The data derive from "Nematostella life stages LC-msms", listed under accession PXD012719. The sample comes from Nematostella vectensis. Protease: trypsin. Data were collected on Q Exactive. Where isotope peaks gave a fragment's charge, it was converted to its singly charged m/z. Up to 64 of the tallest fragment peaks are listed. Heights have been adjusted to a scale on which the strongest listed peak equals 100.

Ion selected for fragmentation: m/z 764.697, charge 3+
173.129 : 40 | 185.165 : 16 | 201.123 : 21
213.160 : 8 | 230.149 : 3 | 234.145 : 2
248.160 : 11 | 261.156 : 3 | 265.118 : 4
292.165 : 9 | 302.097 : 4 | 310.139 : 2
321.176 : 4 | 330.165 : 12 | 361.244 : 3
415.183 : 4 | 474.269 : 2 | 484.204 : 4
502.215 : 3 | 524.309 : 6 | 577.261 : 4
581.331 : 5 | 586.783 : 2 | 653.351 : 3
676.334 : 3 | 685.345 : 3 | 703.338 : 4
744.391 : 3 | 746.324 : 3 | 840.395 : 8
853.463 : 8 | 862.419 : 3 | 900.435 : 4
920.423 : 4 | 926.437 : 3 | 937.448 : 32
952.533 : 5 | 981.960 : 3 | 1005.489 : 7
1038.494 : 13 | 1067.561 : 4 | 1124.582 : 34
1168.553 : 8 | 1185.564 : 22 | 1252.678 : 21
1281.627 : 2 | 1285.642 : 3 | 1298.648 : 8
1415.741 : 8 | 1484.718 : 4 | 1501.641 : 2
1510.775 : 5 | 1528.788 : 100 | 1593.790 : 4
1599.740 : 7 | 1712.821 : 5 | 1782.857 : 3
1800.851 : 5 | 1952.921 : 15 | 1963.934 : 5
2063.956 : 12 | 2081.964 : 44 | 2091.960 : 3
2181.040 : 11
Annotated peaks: 173.129: a(2); 937.448: y(8); 1185.564: y(10); 201.123: b(2); 1038.494: y(9); 330.165: b(3); 1298.648: y(11); 840.395: y(7); 1599.740: y(14); 1712.821: y(15); 1484.718: y(13); 302.097: int DDA; 415.183: int LDDA; 920.423: y(8)-NH3; 703.338: y(6); 900.435: y(16)(2+); 2091.960: y(18); 261.156: y(2); 981.960: y(17)(2+); 685.345: y(12)(2+); 1281.627: y(11)-NH3; 474.269: y(4)
Rank 1: SLEYSLDDAIFTPHNDVNNK, probability 99%
Mods: none | Chemical formula: C100H150N26O36 | Monoisotopic mass: 2291.0706 Da | Intensity explained: 34% | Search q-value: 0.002 | Measured neutral mass: 2291.069 Da | Specificity: one end was not made by the enzyme | Residues whose order the peaks leave open: S1-L2, N15-D16, V17-N18, N19-K20